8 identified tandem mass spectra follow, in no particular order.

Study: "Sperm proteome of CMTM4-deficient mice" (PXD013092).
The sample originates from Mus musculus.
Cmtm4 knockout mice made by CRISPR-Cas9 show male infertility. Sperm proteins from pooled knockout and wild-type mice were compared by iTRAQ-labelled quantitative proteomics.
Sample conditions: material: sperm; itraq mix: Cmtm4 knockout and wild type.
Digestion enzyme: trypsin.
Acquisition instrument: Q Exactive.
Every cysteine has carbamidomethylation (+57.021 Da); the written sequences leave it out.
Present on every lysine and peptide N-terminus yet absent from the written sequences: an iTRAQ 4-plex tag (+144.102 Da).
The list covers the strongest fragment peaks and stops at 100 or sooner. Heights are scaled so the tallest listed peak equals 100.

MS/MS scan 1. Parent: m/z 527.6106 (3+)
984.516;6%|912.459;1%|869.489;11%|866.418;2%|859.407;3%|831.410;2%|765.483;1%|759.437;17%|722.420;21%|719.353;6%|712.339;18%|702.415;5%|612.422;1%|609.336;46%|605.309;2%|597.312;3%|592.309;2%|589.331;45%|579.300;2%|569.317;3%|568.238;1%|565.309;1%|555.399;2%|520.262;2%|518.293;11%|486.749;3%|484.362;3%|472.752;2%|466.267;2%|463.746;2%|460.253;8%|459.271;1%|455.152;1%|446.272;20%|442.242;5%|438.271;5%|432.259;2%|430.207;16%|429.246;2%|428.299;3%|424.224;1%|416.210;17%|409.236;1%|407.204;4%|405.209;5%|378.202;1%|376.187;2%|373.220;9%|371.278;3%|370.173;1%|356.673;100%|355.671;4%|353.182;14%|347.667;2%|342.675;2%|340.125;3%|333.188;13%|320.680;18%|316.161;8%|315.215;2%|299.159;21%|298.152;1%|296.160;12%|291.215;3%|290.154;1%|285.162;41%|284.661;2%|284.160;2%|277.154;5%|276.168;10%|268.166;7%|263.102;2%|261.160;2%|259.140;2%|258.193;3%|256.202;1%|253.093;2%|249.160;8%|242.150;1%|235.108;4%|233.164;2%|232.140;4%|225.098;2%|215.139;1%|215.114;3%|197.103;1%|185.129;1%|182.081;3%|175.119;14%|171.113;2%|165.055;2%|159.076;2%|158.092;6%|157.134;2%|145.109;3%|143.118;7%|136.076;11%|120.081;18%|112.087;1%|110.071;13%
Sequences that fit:
1. LDSHDFLYITGR [99%]
Peak labels:
ion	m/z
imm H	110.071
imm R-NH3	112.087
imm F	120.081
imm Y	136.076
cleaved tag	145.109
y1-NH3	158.092
int(TG)	159.076
y1	175.119
int(SH-CO)	197.103
y2-NH3	215.114
int(IT)	215.139
int(SH)	225.098
y2	232.140
int(FL-CO)	233.164
int(DF-CO)	235.108
int(LY-CO)	249.160
int(HD)	253.093
b1	258.193
int(FL)	261.160
int(DF)	263.102
int(LY)	277.154
b4-H2O(2+)	290.154
b4(2+)	299.159
y3-NH3	316.161
y3	333.188
int(DSH)	340.125
b5-H2O(2+)	347.667
b5(2+)	356.673
b2	373.220
int(DFL)	376.187
int(YIT)	378.202
int(FLY)	424.224
y4-NH3	429.246
b6(2+)	430.207
a3	432.259
b3-H2O	442.242
y4	446.272
int(DSHD)	455.152
b3	460.253
b7(2+)	486.749
a4	569.317
b4-H2O	579.300
y5-NH3	592.309
b4	597.312
y5	609.336
b5	712.339
y6	722.420
a6	831.410
b6	859.407
y7	869.489
y8	984.516

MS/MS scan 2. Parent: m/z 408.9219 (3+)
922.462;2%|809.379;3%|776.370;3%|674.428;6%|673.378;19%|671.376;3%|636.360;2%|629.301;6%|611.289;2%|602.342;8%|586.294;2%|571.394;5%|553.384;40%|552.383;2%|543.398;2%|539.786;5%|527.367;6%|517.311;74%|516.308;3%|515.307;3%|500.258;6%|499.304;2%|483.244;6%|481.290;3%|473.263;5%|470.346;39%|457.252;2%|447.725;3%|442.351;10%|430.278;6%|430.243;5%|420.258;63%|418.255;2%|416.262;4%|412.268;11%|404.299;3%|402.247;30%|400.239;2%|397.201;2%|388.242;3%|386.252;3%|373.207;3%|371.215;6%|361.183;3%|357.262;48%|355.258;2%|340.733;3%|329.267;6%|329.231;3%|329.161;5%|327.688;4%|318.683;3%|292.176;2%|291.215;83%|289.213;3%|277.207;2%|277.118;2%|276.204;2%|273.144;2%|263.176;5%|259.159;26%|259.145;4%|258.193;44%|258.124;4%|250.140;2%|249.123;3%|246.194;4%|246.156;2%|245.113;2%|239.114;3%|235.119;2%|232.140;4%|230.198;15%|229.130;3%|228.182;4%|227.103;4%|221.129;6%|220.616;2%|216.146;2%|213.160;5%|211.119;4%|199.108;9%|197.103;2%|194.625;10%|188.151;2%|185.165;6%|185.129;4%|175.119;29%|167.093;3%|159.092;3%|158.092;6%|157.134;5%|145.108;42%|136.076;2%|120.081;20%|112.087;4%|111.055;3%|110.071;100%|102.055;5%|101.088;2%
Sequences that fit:
1. LVLTHPEK [99%]
Peak labels:
ion	m/z
imm E	102.055
imm H	110.071
cleaved tag	145.108
int(VL-CO)	185.165
int(PE-CO)	199.108
int(TH-CO)	211.119
int(VL)	213.160
int(PE)	227.103
a1	230.198
int(HP)	235.119
int(TH)	239.114
b1	258.193
y3(2+)	259.159
y1	291.215
y4-H2O(2+)	318.683
y4(2+)	327.688
a2	329.267
b2	357.262
y2-H2O	402.247
y2	420.258
a3	442.351
b3	470.346
y3-H2O	499.304
y3	517.311
a4	543.398
b4-H2O	553.384
b4	571.394
y4-H2O	636.360

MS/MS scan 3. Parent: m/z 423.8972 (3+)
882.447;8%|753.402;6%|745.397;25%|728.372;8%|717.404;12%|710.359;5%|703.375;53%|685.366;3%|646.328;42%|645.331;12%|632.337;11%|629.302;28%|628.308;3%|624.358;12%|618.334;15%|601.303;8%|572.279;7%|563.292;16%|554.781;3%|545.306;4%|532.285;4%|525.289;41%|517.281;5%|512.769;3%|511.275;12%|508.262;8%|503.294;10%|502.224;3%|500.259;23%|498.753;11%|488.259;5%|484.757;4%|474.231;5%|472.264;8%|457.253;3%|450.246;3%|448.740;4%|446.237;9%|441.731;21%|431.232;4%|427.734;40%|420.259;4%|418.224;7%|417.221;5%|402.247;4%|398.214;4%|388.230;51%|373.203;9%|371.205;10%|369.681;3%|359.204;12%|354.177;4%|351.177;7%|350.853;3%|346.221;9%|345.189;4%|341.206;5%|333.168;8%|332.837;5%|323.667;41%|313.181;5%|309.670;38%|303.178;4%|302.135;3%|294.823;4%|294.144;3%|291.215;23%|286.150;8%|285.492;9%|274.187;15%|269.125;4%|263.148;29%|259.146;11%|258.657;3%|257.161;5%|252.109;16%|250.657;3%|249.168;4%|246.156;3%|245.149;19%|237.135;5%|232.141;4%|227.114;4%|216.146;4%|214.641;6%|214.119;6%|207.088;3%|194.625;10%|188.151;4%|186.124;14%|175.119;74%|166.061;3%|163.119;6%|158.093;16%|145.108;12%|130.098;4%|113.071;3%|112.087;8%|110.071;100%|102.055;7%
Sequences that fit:
1. SREEVHNVR [99%]
Peak labels:
ion	m/z
imm E	102.055
imm H	110.071
imm R-NH3	112.087
cleaved tag	145.108
y1-NH3	158.093
y1	175.119
int(NV-CO)	186.124
b2(2+)	194.625
int(NV)	214.119
b1	232.141
int(VH)	237.135
int(HN)	252.109
y2-NH3	257.161
b3(2+)	259.146
y4(2+)	263.148
y2	274.187
int(RE)	286.150
b4(2+)	323.667
int(VHN)	351.177
y3-NH3	371.205
b5(2+)	373.203
y3	388.230
prec-NH3(3+)	418.224
b6(2+)	441.731
int(VHNV)	450.246
b7(2+)	498.753
b3-NH3	500.259
y4-NH3	508.262
b3	517.281
y4	525.289
a4	618.334
y5	624.358
b4-NH3	629.302
b4	646.328
a5	717.404
b5-NH3	728.372
b5	745.397
y6	753.402
b6	882.447

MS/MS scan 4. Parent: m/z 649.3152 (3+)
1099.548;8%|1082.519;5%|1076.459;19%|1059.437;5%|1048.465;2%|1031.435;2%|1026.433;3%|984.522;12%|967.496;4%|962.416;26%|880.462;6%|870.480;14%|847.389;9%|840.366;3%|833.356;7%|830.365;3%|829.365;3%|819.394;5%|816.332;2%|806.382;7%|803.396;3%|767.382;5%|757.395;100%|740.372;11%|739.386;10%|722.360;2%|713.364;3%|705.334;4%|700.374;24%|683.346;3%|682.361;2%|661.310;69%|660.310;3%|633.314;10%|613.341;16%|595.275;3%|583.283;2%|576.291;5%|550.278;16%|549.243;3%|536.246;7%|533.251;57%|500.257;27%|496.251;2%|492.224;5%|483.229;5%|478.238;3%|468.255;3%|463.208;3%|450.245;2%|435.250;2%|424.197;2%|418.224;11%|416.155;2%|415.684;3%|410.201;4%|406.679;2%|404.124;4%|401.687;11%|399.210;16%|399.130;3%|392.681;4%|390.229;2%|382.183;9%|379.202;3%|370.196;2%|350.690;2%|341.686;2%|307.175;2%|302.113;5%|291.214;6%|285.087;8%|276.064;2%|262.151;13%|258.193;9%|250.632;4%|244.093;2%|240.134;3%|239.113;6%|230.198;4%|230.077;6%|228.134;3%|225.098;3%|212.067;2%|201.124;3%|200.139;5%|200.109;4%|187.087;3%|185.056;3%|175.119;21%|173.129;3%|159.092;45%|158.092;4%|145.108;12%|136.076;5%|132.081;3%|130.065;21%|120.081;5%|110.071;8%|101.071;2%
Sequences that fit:
1. ICDQWDNLGSLTHSR [99%]
Peak labels:
ion	m/z
imm Q	101.071
imm H	110.071
cleaved tag	145.108
y1-NH3	158.092
imm W	159.092
int(SL-CO)	173.129
y1	175.119
y3(2+)	200.109
int(NL-CO)	200.139
int(SL)	201.124
int(HS)	225.098
int(NL)	228.134
int(DN)	230.077
a1	230.198
int(TH)	239.113
int(DQ)	244.093
y4(2+)	250.632
b1	258.193
y2	262.151
int(CD)	276.064
int(WD)	302.113
y5(2+)	307.175
y6-H2O(2+)	341.686
y6(2+)	350.690
y7-H2O(2+)	370.196
y7(2+)	379.202
y3-NH3	382.183
a2	390.229
y3	399.210
int(CDQ)	404.124
int(WDN)	416.155
b2	418.224
y4-NH3	483.229
y4	500.257
b3	533.251
y10(2+)	550.278
y5	613.341
a4	633.314
b4	661.310
y6-H2O	682.361
y6-NH3	683.346
y6	700.374
y7-H2O	739.386
y7-NH3	740.372
y7	757.395
a5	819.394
b5-NH3	830.365
b5	847.389
y8	870.480
b6	962.416
y9-NH3	967.496
y9	984.522
a7	1048.465
b7-NH3	1059.437
b7	1076.459
y10-NH3	1082.519
y10	1099.548

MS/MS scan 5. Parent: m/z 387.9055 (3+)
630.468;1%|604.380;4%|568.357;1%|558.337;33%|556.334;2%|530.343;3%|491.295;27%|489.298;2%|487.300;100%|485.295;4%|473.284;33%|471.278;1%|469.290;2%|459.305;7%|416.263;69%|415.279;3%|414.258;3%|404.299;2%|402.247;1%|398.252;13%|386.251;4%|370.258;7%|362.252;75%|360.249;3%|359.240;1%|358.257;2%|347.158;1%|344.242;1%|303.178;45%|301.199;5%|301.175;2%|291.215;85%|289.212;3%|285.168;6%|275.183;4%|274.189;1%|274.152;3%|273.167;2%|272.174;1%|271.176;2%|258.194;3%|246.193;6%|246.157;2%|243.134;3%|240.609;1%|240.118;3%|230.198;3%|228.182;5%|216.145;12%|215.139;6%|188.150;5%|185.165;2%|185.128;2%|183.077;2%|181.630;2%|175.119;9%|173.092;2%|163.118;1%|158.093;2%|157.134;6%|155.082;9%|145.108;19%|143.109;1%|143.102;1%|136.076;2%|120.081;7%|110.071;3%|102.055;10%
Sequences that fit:
1. ASIAALEAK [99%]
Peak labels:
ion	m/z
imm E	102.055
cleaved tag	145.108
int(IA-CO)	157.134
y2(2+)	181.630
int(IA)	185.128
a1	188.150
int(LE-CO)	215.139
b1	216.145
int(LE)	243.134
y1-NH3	274.189
a2	275.183
b2-H2O	285.168
y1	291.215
b2	303.178
y2-H2O	344.242
y2	362.252
b3-H2O	398.252
b3	416.263
a4	459.305
b4-H2O	469.290
y3-H2O	473.284
b4	487.300
y3	491.295
a5	530.343
b5	558.337
y4	604.380

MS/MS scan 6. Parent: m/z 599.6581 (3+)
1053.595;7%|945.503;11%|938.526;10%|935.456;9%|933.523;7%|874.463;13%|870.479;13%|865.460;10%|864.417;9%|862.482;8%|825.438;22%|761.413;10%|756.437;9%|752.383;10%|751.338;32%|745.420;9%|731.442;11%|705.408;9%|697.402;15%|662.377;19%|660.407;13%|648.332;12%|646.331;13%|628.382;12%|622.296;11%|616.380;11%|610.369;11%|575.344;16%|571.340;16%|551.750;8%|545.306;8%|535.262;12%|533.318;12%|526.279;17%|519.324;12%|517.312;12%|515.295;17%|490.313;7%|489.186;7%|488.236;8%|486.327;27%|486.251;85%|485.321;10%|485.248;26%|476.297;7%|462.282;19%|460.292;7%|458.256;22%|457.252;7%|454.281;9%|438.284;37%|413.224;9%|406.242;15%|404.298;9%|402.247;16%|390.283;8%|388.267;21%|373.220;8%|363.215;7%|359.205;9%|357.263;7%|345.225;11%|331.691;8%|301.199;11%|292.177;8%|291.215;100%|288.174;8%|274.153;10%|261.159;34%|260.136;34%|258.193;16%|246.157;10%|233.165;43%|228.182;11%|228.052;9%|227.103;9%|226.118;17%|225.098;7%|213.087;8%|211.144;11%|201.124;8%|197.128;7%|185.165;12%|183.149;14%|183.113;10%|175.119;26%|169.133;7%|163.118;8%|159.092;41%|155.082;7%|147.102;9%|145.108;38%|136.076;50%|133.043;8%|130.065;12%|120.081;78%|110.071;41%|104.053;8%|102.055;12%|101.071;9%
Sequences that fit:
1. TGTLVEEAFWIDK [99%]
Peak labels:
ion	m/z
imm E	102.055
imm F	120.081
cleaved tag	145.108
imm W	159.092
b1	246.157
y1	291.215
y2	406.242
b4	517.312
y3	519.324
b5	616.380
y4	705.408
b6	745.420
b7	874.463
b8	945.503

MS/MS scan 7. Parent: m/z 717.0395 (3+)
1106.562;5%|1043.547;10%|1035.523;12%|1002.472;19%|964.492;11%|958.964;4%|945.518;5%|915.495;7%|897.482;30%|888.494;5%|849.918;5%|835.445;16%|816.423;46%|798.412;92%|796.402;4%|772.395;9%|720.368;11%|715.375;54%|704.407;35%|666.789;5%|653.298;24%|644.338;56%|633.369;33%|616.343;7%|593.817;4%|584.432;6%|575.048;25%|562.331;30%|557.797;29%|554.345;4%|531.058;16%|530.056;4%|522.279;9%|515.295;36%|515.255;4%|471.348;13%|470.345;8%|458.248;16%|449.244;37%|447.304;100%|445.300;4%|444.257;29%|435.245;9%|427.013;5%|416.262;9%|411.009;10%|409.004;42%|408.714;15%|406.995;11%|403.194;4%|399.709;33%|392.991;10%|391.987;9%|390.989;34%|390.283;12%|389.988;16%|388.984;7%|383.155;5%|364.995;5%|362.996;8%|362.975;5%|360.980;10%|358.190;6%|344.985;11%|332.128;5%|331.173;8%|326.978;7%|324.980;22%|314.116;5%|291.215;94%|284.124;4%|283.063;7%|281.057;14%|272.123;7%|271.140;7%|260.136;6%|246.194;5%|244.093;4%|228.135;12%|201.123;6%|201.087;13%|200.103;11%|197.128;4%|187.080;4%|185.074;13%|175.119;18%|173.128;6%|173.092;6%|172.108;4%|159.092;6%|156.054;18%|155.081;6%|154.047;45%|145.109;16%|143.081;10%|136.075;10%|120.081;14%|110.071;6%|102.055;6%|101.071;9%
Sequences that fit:
1. DALAEATVQAAEMAADGVK [99%]
Peak labels:
ion	m/z
imm Q	101.071
imm E	102.055
int(AA)	143.081
cleaved tag	145.109
int(AT-H2O)	155.081
int(QA-CO)	172.108
int(AT)	173.092
int(TV-CO)	173.128
int(QA)	200.103
int(AE)	201.087
int(TV)	201.123
int(VQ)	228.135
int(ADG)	244.093
b1	260.136
int(QAA)	271.140
int(AEA)	272.123
y1	291.215
int(AEM-H2O)	314.116
b2	331.173
int(AEM)	332.128
y2	390.283
a3	416.262
b3	444.257
y3	447.304
b4	515.295
y4	562.331
y5-NH3	616.343
y5	633.369
b5	644.338
y6	704.407
b6	715.375
b7-H2O	798.412
b7	816.423
y7	835.445
b8-H2O	897.482
b8	915.495
y8	964.492
y9	1035.523
b9	1043.547
y10	1106.562

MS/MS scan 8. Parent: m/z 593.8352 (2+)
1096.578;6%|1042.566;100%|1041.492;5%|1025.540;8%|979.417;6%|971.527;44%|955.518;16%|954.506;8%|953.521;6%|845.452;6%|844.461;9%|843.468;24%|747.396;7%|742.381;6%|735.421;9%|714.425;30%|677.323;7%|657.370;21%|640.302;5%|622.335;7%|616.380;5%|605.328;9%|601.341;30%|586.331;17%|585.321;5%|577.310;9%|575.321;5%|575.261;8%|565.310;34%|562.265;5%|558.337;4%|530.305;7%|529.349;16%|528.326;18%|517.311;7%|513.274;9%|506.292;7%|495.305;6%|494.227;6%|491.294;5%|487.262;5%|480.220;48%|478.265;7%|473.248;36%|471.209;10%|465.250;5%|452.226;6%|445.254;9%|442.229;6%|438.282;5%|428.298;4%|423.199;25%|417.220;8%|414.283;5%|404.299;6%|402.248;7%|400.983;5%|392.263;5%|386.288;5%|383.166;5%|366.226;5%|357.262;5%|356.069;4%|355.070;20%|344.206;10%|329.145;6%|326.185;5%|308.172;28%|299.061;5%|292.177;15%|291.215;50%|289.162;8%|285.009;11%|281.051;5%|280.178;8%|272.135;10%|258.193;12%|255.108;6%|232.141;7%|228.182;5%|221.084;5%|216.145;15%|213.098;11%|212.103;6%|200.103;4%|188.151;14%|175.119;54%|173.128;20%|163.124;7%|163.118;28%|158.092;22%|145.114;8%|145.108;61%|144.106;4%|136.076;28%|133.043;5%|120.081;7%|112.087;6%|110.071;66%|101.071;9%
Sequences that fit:
1. AQEIALQNR [99%]
Peak labels:
ion	m/z
imm Q	101.071
imm R-NH3	112.087
cleaved tag	145.108
y1-NH3	158.092
y1	175.119
a1	188.151
b1	216.145
y2-NH3	272.135
y2	289.162
b2	344.206
y3	417.220
int(QEIA)	442.229
a3	445.254
b3	473.248
y4-NH3	513.274
y4	530.305
a4	558.337
prec-NH3(2+)	585.321
b4	586.331
y5	601.341
b5	657.370
y6	714.425
y7	843.468
y8-H2O	953.521
y8-NH3	954.506
y8	971.527